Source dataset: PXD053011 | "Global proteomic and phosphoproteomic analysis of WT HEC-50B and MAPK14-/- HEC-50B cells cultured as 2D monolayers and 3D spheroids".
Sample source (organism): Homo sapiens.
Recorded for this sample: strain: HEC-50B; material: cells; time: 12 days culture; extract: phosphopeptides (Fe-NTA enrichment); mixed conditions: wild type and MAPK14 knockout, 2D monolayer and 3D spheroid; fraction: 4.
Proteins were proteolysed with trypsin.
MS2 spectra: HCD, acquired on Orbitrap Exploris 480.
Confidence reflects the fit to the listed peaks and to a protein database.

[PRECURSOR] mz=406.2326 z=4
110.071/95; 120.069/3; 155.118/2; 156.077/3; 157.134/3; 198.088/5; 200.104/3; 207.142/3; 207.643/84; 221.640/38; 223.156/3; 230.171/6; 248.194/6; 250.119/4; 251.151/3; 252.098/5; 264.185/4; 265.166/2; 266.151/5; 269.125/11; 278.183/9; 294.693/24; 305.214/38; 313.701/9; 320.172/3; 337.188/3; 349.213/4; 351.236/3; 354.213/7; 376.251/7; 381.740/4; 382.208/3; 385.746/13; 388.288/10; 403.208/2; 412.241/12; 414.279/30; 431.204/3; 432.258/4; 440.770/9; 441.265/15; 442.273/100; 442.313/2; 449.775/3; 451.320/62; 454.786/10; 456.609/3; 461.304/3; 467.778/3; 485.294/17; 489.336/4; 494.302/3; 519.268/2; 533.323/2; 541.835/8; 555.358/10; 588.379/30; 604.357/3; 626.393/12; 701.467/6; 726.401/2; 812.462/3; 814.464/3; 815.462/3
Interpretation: (tmtpro)-HLAQS(ph)LHK(tmtpro)
Est. probability: 99%
Molecular formula: C57[13C]14H119N16[15N]4O20P | Calculated mass: 1620.8998 Da | Matched intensity: 67% | Cleavages seen: 6 of 7 | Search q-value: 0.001 | Peptide ends: one end was not made by the enzyme | Stretches of unproven order: Q4-S5
Ions assigned: 110.071 imm(H), 200.104 int(AQ), 221.640 b(1)++, 223.156 int(LH-CO), 251.151 int(LH), 278.183 b(2)++, 294.693 y(2)++, 305.214 tag ion, 313.701 b(3)++, 351.236 y(3)++, 381.740 precursor-H3PO4++++, 385.746 y(4)-H3PO4++, 412.241 b(5)-H3PO4++, 414.279 a(1), 442.273 b(1), 449.775 y(5)-H3PO4++, 451.320 y(1), 485.294 y(6)-H3PO4++, 541.835 y(7)-H3PO4++, 555.358 b(2), 588.379 y(2), 626.393 b(3), 701.467 y(3)